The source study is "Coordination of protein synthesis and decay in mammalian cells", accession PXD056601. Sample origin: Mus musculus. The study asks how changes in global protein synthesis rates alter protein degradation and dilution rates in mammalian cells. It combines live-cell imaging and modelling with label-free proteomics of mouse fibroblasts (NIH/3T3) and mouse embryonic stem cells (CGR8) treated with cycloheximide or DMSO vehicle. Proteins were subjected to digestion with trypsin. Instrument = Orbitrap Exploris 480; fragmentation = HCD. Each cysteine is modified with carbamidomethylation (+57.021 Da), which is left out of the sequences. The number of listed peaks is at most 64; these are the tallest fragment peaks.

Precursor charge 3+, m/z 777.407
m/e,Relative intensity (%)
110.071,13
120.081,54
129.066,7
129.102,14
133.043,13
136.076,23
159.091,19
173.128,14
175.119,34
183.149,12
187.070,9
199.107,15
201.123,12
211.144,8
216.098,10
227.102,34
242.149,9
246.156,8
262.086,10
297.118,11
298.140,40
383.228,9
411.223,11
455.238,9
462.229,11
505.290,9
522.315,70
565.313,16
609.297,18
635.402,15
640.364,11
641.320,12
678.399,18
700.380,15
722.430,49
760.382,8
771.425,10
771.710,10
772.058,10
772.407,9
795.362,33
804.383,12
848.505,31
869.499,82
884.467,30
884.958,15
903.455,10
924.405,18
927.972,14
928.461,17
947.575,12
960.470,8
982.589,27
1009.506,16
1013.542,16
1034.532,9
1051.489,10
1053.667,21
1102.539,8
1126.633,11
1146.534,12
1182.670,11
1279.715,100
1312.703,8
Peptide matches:
- LSQNSFTCIPEAIFSLPHLR (highly likely)
Modifications: only the fixed ones; Intensity explained: 54%; Source protein: Leucine-rich repeat serine/threonine-protein kinase 2 (Lrrk2, Q5S006); Position in protein: 1180-1199; Protein's organism: Mus musculus; Order not shown by the fragments: L1-S2, Q3-I9, E11-A12, P17-L19
Fragment assignments: {"1279.715": "y11+", "869.499": "y7+", "522.315": "y4+", "120.081": "immonium F", "722.430": "y6+", "298.140": "internal-PEA", "175.119": "y1+", "227.102": "internal-PE", "982.589": "y8+", "199.107": "internal-PE-CO", "635.402": "y5+", "173.128": "a2+", "133.043": "immonium C(cam)", "110.071": "immonium H", "183.149": "internal-IP-CO", "201.123": "b2+", "411.223": "internal-IPEA", "640.364": "y11++", "1182.670": "y10+", "1051.489": "b9+", "262.086": "internal-TC", "216.098": "internal-SQ", "505.290": "y4-NH3+", "211.144": "internal-IP"}
Probably co-isolated: AFVHWYVGEGMEEGEFSEAR, charge 3, m/z 777.34; its peaks: y2+ 246.156, b4+ 455.238, y4+ 462.229, y5+ 609.297, b5+ 641.320, y7+ 795.362, b6+ 804.383, b7+ 903.455, y8+ 924.405, b8+ 960.470, b10+ 1146.534